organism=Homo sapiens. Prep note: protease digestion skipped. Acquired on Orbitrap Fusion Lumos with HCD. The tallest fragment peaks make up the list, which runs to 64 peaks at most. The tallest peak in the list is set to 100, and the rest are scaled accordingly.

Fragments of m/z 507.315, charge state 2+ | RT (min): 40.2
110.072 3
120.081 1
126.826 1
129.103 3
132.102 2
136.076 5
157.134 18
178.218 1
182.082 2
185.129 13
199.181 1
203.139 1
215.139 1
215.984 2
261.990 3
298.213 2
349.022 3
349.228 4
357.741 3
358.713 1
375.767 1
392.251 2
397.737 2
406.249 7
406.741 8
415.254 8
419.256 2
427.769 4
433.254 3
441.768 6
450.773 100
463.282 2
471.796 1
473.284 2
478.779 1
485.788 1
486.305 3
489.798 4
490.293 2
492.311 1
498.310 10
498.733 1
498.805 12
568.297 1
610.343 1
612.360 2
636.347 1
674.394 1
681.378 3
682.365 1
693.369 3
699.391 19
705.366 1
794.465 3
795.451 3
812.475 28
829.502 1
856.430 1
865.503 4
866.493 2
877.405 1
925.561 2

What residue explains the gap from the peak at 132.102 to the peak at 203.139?
The gap amounts to 71.037; the matching residue is alanine (A) at residue mass 71.037.

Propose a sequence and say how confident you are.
{"ALLSRRNAL": 0.99}

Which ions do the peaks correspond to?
{"132.102": "y1", "157.134": "a2", "185.129": "b2", "203.139": "y2", "298.213": "b3", "349.228": "b6++", "358.713": "y6++", "397.737": "b7-NH3++", "406.249": "b7++", "406.741": "y7-NH3++", "415.254": "y7++", "433.254": "b8-NH3++", "441.768": "b8++", "463.282": "y8-NH3++", "471.796": "y8++", "473.284": "y4", "498.310": "p-H2O++", "498.805": "p-NH3++", "612.360": "y5-NH3", "699.391": "y6-NH3", "794.465": "b7-NH3", "812.475": "y7-NH3", "829.502": "y7", "865.503": "b8-NH3", "925.561": "y8-NH3"}

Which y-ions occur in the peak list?
y1, y2, y4, y6, y7 and y8.

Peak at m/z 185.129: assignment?
m/z 185.129 is due to b2, that is, the first 2 residues (AL), charge 1+.

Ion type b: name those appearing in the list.
b2, b3, b6, b7 and b8.